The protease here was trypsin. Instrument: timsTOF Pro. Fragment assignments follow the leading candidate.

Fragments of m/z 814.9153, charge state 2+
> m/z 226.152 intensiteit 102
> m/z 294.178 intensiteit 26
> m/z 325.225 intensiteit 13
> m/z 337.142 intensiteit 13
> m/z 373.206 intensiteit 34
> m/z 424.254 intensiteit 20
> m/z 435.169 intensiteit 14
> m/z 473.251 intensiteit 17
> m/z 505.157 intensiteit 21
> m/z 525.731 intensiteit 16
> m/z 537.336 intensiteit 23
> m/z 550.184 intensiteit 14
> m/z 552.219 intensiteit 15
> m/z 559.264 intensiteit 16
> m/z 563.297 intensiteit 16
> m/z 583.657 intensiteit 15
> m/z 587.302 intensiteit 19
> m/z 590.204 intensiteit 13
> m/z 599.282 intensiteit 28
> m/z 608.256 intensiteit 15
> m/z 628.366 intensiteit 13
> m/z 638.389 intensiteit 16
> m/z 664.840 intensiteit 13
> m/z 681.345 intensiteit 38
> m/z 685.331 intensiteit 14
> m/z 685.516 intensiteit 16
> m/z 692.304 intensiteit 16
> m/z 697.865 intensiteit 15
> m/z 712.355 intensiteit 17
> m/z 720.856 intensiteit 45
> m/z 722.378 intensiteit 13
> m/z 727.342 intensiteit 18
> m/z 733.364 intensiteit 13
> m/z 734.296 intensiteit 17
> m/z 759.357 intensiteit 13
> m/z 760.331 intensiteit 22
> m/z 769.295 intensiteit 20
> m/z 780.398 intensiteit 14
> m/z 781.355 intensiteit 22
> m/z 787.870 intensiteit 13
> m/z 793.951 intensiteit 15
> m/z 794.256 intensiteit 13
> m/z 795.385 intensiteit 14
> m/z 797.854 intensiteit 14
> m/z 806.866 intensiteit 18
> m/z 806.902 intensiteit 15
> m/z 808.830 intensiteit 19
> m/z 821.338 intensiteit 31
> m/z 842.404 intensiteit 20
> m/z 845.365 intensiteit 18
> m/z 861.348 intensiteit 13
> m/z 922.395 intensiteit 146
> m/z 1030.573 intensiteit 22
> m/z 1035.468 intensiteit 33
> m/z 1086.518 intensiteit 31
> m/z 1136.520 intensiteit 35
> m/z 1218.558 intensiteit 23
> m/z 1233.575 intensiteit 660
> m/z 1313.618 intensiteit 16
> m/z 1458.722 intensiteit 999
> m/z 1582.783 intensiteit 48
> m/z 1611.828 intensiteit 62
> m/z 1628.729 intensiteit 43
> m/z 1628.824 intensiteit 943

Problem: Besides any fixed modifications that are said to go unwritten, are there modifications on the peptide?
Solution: Yep: carbamidomethylation on C11.

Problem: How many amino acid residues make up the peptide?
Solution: Length: 15 residues.

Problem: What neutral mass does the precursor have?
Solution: A neutral mass of 1627.816 Da follows from (m/z − 1.00728) × 2.

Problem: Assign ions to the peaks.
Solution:
373.21 → y3
821.34 → y7
922.40 → y8
1035.47 → y9
1136.52 → y10
1233.58 → y11
681.35 → y12(2+)
1458.72 → y13
720.86 → y13-H2O(2+)
733.36 → b14-NH3(2+)
1628.82 → prec
226.15 → internal PK
325.23 → internal VPK
424.25 → internal PKPT
537.34 → internal PKPTI
587.30 → internal PTITSS
638.39 → internal PKPTIT

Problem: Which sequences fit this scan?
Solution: AVPKPTITSSC[Carbamidomethyl]NPEK
Assignment confidence: confident

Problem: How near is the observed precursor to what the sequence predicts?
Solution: That is an error of -4.9 ppm, since the calculated m/z is 814.9193.

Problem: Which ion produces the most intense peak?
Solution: Peak m/z 1458.722 -> y13: the last 13 residues (PKPTITSSCNPEK), charge 1+.

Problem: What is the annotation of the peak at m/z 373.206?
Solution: The peak at m/z 373.206 belongs to y3, i.e. the last 3 residues (PEK), charge 1+.